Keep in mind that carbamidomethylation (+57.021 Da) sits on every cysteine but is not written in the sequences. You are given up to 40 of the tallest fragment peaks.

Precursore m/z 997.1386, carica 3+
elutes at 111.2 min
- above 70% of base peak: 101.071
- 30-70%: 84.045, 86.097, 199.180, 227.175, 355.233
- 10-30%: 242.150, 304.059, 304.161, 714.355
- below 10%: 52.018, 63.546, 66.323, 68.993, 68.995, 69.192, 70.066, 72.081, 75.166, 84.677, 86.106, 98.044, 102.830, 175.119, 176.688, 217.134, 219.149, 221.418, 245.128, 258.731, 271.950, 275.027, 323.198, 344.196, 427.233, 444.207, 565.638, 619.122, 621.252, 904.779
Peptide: ILQPFVVLEEHYGPGQDSQDGNFDER
Posterior probability: 60%
Precursor neutral mass: 2988.394 Da
Assigned peaks: imm(Q) (101.071), b3 (355.233), a2 (199.180), b2 (227.175), imm(L/I) (86.097), imm(E-18) (84.045), internal LQ (242.150), y2 (304.161), imm(P) (70.066), internal PF (245.128), imm(V) (72.081), internal PFV (344.196), y1 (175.119), internal PF-28 (217.134)

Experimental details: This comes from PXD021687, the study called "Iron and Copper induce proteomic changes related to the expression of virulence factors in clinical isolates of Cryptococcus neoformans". Derived from Cryptococcus neoformans VNI. The study asks how combined iron and copper exposure changes the cytoplasmic proteome of two clinical isolates of Cryptococcus neoformans var. grubii VNI with high and low pathogenicity. Each isolate was grown in minimal medium with or without 50 µM iron plus 500 µM copper, in four biological replicates, and the conditions were compared by label-free quantitative proteomics. Experimental condition: strain: clinical isolate 2807 (VNI); material: cytoplasmic protein extract of yeast cells; medium: minimal medium. enzyme=trypsin. Mass spectrometer: Q Exactive HF.